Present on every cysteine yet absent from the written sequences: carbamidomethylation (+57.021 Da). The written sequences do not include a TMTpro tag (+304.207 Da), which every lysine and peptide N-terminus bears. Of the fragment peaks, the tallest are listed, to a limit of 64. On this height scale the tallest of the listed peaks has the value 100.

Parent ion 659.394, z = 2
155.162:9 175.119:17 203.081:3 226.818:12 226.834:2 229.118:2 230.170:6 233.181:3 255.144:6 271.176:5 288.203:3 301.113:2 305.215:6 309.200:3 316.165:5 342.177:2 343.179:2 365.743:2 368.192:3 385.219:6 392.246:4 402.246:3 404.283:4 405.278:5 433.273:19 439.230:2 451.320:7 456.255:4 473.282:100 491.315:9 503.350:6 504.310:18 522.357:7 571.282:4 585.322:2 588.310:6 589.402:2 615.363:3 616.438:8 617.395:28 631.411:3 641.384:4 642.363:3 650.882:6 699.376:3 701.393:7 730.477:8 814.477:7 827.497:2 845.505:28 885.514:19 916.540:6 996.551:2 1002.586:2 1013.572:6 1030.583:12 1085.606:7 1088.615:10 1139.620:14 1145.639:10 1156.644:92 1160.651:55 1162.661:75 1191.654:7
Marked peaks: 175.119 y1 | 288.203 y2 | 402.246 y3 | 473.282 y4 | 588.310 y5 | 701.393 y6 | 814.477 y7 | 885.514 y8 | 433.273 b1 | 504.310 b2 | 617.395 b3 | 730.477 b4 | 845.505 b5 | 916.540 b6 | 1030.583 b7 | 271.176 y2-NH3 | 385.219 y3-NH3 | 456.255 y4-NH3 | 571.282 y5-NH3 | 827.497 b5-H2O | 405.278 a1 | 589.402 a3 | 1002.586 a7 | 650.882 prec-NH3^2 | 229.118 int ID | 301.113 int DAN | 305.215 cleaved tag
Candidate: QALIDANLR [99%]
Chemical formula: C51[13C]7H101N15[15N]2O17
Monoisotopic mass: 1316.7737 Da
Precursor neutral mass: 1316.773 Da

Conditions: The proteins underwent trypsin digestion. These spectra were measured on Orbitrap Fusion Lumos.